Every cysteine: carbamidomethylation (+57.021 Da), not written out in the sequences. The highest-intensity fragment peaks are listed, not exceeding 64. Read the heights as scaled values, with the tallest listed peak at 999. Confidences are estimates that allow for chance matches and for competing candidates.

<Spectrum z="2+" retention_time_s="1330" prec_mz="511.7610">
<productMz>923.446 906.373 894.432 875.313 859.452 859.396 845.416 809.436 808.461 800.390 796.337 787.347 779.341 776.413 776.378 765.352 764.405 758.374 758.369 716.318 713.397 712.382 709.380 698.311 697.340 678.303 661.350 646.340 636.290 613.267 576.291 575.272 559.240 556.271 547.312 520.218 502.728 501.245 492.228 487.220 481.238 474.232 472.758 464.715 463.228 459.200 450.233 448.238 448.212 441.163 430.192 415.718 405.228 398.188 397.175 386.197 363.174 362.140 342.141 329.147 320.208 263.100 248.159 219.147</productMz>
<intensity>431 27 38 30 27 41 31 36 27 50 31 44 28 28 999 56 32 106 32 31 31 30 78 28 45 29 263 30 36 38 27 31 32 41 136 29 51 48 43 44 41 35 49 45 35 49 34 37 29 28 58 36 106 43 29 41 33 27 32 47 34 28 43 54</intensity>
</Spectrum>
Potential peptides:
* VFDNVEATK | very high
Mods: none
Calculated mass: 1021.5080 Da
Error: -0.6 ppm
Intensity explained: 49%
Cleavages seen: 6 of 8
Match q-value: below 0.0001
Neutral mass: 1021.507 Da
Residues whose order the peaks leave open: E6-A7, T8-K9
Labelled peaks: y2 248.159 | y4 448.238 | y5 547.312 | y6 661.350 | y7 776.378 | y8 923.446 | y7-H2O 758.369 | a2 219.147 | internal FD 263.100 | internal DNV 329.147

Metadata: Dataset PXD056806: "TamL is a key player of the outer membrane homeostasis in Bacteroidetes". organism=Flavobacterium johnsoniae. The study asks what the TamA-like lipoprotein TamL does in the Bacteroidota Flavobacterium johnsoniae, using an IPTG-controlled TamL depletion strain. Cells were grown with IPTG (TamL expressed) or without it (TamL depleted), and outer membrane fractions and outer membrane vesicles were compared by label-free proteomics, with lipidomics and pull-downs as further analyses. Experimental condition: medium: CYE medium. Protein digestion was performed with trypsin. Spectra were acquired on timsTOF Pro.